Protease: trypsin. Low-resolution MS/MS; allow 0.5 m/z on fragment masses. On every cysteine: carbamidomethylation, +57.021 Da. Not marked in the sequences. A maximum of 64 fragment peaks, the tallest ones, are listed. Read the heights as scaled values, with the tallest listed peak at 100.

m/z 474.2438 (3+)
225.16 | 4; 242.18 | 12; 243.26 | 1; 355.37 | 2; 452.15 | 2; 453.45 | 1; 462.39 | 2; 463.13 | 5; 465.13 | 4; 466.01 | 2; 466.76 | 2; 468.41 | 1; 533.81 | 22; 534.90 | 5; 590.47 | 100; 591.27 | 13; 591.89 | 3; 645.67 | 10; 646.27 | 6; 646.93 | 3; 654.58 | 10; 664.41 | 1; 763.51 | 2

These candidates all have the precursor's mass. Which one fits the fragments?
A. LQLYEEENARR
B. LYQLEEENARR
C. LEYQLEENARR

A, sequence LQLYEEENARR. b and y ions that find a matching peak: 8 for A, 4 for B and 5 for C.

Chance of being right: 0.99
Marked peaks: 452.15 is y7++, 533.81 is y8++, 590.47 is y9++, 654.58 is y10++, 242.18 is b2, 355.37 is b3, 225.16 is b2-NH3, 645.67 is y10-H2O++ or y5